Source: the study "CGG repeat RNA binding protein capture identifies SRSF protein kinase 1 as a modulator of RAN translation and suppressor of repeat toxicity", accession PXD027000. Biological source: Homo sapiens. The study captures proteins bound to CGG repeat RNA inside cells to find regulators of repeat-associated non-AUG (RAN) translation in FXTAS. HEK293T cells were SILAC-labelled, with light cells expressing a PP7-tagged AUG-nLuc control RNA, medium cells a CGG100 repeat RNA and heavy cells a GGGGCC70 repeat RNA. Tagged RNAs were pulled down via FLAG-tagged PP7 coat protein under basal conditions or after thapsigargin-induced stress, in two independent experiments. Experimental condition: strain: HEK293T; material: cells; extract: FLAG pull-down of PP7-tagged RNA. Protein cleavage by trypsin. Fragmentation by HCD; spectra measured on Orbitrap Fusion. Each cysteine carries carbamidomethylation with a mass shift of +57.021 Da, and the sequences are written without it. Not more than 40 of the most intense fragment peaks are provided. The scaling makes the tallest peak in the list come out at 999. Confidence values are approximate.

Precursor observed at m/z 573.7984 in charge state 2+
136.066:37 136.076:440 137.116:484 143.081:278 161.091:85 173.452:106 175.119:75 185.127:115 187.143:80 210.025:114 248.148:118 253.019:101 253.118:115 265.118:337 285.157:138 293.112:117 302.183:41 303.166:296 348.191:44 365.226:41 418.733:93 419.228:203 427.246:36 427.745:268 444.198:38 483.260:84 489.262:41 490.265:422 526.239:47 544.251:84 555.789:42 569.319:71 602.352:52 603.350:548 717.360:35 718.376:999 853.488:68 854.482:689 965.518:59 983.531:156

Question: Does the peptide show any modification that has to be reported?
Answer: Yes (a heavy SILAC label on K3 and a heavy SILAC label on R9).

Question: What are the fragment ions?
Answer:
* 185.127 = y1
* 348.191 = y2
* 419.228 = y3
* 490.265 = y4
* 603.350 = y5
* 718.376 = y6
* 854.482 = y7
* 427.745 = y7++
* 983.531 = y8
* 293.112 = b2
* 544.251 = b4
* 965.518 = y8-H2O
* 483.260 = y8-H2O++
* 526.239 = b4-H2O
* 265.118 = a2
* 143.081 = int(AA)
* 365.226 = int(K(+8)DI)
* 136.076 = immonium Y

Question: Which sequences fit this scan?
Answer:
  YEK(+8)DIAAYR(+10) [high]

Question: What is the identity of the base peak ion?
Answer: At m/z 718.376: y6, corresponding to the last 6 residues (DIAAYR), charge 1+.